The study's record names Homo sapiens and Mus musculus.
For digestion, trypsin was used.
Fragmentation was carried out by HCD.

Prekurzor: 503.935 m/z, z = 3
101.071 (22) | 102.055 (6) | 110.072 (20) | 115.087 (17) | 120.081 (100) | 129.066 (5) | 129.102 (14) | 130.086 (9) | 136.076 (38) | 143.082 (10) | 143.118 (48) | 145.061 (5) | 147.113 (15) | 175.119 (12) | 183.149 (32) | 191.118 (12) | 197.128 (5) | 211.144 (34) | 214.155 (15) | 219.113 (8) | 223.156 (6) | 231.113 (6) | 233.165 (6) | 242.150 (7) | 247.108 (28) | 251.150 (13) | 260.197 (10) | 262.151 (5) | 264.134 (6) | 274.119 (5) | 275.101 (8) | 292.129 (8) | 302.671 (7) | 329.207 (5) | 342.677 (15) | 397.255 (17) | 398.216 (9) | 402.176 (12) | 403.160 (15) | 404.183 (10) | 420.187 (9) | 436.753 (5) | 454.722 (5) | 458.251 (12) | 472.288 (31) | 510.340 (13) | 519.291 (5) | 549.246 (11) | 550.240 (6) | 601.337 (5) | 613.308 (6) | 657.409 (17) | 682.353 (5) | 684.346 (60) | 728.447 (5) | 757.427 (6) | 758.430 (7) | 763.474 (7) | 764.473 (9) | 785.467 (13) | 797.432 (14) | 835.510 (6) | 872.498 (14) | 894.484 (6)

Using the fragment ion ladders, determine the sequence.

Precursor: m/z 503.935; charge: 3+; neutral mass: 1508.783 Da.

From a start of water plus a proton (19.018), the y ions read from the C-terminal end:
y1 147.113: +128.095 = K
y2 260.197: +113.084 = L/I
y3 397.255: +137.058 = H
y4 510.340: +113.085 = L/I
y5 657.409: +147.069 = F
y6 728.447: +71.038 = A
y7 785.467: +57.020 = G
y8 872.498: +87.031 = S
Step from the last y ion to MH+: 637.29 = a gap, left open

Series: b; read from: N-terminus; start: a proton (1.007):
b2 292.129: +291.122 = perhaps Q + Y (order unknown)
b3 420.187: +128.058 = Q

Across the two ladders, b 420.187 to the complement of y 872.498: 218.11 = perhaps A + F (order unknown)

These steps get as far as <291.122>Q<218.11>SGAFLHLK, leaving the gaps open. Any L could be I.

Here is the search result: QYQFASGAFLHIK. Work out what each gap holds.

291.122 = QY (calculated 291.122)
218.11 = FA (calculated 218.106)
Whole peptide: calculated 1508.778 Da, measured 1508.783.

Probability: 0.99
Annotated peaks:
120.081: F immonium
136.076: Y immonium
101.071: a1
110.072: H immonium
657.409: y5
397.255: y3
147.113: y1
403.160: b3-NH3
129.102: y1-H2O
872.498: y8
251.150: int(LH)
510.340: y4
785.467: y7
402.176: b3-H2O
191.118: int(FA-CO)
549.246: b4-H2O
260.197: y2
130.086: y1-NH3
420.187: b3
398.216: int(FLH)
219.113: int(FA)
292.129: b2
275.101: b2-NH3
223.156: int(LH-CO)
264.134: a2
129.066: int(GA)
329.207: y5^2
145.061: int(SG)
728.447: y6
436.753: y8^2
274.119: b2-H2O